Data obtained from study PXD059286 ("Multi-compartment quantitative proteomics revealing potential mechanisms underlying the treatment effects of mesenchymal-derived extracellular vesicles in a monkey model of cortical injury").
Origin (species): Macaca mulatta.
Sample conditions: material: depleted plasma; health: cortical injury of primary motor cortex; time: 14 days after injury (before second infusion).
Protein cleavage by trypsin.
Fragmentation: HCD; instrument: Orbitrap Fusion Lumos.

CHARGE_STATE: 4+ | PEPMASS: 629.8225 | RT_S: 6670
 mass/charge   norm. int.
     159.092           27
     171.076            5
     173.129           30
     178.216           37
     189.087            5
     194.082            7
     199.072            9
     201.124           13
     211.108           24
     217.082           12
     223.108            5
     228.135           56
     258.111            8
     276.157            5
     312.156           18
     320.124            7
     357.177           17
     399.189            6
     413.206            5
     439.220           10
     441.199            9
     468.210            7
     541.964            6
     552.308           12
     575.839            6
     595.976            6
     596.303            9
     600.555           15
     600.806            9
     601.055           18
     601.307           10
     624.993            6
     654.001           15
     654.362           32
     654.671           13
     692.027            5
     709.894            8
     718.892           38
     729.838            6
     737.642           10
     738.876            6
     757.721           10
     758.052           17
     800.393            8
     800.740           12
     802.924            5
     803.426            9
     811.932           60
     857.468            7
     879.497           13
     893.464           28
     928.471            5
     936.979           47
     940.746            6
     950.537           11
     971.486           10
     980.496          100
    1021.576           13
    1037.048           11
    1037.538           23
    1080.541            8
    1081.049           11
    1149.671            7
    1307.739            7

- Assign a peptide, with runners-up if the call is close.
  * VQESLSSYWESAKAAAQKLYEK | secure, 99%

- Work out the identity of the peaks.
  276.157 [y(2)], 439.220 [y(3)], 552.308 [y(4)], 879.497 [y(7)], 950.537 [y(8)], 1021.576 [y(9)], 1149.671 [y(10)], 1307.739 [y(12)], 718.892 [y(13)^2], 811.932 [y(14)^2], 893.464 [y(15)^2], 595.976 [y(15)^3], 936.979 [y(16)^2], 624.993 [y(16)^3], 980.496 [y(17)^2], 654.001 [y(17)^3], 1037.048 [y(18)^2], 228.135 [b(2)], 357.177 [b(3)], 709.894 [y(13)-H2O^2], 802.924 [y(14)-H2O^2], 803.426 [y(14)-NH3^2], 928.471 [y(16)-NH3^2], 971.486 [y(17)-H2O^2], 211.108 [b(2)-NH3], 173.129 [int SL-CO], 189.087 [int ES-CO], 199.072 [int ES-H2O], 201.124 [int SL], 217.082 [int ES], 258.111 [int QE], 159.092 [W immonium]

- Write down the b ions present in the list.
  b2 and b3.

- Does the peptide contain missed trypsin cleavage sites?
  The missed-cleavage count is 2, with no cut after K13 and K18.